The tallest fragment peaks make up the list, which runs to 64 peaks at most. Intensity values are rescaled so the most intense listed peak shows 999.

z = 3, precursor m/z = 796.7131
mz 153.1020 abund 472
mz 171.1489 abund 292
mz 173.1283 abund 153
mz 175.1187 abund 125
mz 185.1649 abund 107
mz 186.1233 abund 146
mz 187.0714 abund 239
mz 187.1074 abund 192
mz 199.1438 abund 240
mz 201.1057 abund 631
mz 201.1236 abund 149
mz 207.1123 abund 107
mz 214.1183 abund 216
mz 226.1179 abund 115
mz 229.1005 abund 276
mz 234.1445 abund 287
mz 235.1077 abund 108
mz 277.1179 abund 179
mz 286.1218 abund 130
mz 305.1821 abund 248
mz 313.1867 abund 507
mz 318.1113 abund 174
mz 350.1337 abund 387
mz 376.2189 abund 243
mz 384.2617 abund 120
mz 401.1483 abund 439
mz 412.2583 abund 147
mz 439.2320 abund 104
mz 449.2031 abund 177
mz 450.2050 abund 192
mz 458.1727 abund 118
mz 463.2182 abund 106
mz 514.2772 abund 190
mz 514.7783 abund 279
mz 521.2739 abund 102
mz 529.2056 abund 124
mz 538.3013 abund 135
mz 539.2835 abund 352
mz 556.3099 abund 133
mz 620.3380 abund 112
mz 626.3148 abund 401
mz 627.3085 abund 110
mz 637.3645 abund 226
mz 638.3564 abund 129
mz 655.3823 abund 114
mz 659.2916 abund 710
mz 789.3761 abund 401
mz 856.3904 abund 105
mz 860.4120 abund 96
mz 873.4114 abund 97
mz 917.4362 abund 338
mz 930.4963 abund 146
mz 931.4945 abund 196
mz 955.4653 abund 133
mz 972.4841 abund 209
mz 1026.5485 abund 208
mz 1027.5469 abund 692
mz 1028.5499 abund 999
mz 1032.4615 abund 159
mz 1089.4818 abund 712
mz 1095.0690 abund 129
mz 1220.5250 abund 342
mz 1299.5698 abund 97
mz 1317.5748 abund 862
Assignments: 234.1445: y(2), 305.1821: y(3), 376.2189: y(4), 539.2835: y(5), 626.3148: y(6), 789.3761: y(7), 860.4120: y(8), 917.4362: y(9), 1032.4615: y(10), 1089.4818: y(11), 1220.5250: y(12), 1317.5748: y(13), 659.2916: y(13)++, 199.1438: b(2), 313.1867: b(3), 412.2583: b(4), 556.3099: b(6), 655.3823: b(7), 972.4841: b(10), 521.2739: y(5)-H2O, 1299.5698: y(13)-H2O, 538.3013: b(6)-H2O, 637.3645: b(7)-H2O, 638.3564: b(7)-NH3, 171.1489: a(2), 384.2617: a(4), 186.1233: internal VN-CO, 187.0714: internal GE, 187.1074: internal SV, 201.1057: internal PM-CO, 207.1123: internal AY-CO, 214.1183: internal VN, 229.1005: internal PM, 235.1077: internal AY, 286.1218: internal PMG, 318.1113: internal MGE, 401.1483: internal PMGD, 458.1727: internal PMGDG, 529.2056: internal PMGDGA
Assignment: VVNVGSVMGEVPMGDGAYSYAASK
Confidence: 99%
Modifications: none | Formula: C103H162N26O35S2 | Error: +1.6 ppm | Bond coverage: 18 of 23 | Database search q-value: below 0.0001 | Source protein: Oxidoreductase, short chain dehydrogenase/reductase family (SPO1966, Q5LS04) | Location: 148-171 | Taxon: Ruegeria pomeroyi | Neutral mass: 2387.117 Da | Order not shown by the fragments: G5-S6, M8-E10, S23-K24

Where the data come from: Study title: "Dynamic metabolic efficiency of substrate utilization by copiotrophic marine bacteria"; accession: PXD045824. The study covers Alteromonas macleodii and Ruegeria pomeroyi DSS-3. Conditions of this sample: strain: DSS-3; material: cells; medium: acetate. Digestion protease: trypsin. Instrument used: Orbitrap Fusion.